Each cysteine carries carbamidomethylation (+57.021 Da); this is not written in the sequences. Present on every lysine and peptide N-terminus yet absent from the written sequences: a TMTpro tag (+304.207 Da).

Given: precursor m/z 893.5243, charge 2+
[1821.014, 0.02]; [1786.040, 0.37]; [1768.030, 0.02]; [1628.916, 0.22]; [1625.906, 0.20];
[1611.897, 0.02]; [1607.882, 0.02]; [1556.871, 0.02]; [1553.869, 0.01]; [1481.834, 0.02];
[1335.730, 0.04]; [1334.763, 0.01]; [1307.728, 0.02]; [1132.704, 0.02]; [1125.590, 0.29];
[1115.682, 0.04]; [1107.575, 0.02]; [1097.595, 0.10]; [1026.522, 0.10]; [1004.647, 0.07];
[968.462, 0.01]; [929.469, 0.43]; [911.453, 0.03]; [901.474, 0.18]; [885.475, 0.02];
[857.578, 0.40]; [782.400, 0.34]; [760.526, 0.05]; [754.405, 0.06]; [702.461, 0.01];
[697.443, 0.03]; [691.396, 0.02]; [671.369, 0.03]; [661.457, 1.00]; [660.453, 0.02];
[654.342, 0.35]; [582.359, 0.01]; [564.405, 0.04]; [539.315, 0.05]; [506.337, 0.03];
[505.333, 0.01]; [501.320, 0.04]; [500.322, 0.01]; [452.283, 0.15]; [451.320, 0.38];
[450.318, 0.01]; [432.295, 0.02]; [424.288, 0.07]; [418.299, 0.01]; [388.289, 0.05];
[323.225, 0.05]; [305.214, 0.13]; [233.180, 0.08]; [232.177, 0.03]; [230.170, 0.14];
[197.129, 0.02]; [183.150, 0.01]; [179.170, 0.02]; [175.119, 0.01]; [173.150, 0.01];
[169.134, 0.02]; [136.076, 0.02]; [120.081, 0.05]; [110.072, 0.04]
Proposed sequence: FSDQFPVPLK
ID confidence: very high
Formula: C73[13C]14H134N14[15N]4O21 | Precursor mass error: +1.0 ppm | Share of listed intensity explained: 79% | Bond coverage: 9 of 9 | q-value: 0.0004 | Protein's organism: Python bivittatus | Order not shown by the fragments: none
Peak identities:
120.08 immonium F
169.13 int PV-CO
197.13 int PV
305.21 cleaved tag
424.29 a1
451.32 y1
452.28 b1
539.32 b2
564.41 y2
654.34 b3
661.46 y3
754.41 a4
760.53 y4
782.40 b4
857.58 y5
901.47 a5
911.45 b5-H2O
929.47 b5
1004.65 y6
1026.52 b6
1097.60 a7
1107.58 b7-H2O
1115.68 y7-NH3
1125.59 b7
1132.70 y7
1307.73 a9
1334.76 y9
1335.73 b9
1786.04 precursor

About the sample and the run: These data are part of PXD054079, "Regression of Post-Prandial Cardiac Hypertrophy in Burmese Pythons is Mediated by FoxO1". The sample material stems from Python bivittatus. Conditions of this sample: material: heart ventricle tissue; mixed: pooled feeding timepoints (TMT multiplex). Peptides were produced with trypsin as the protease. Data were collected on Q Exactive HF-X. Note that fragments of known charge are reported as if singly charged.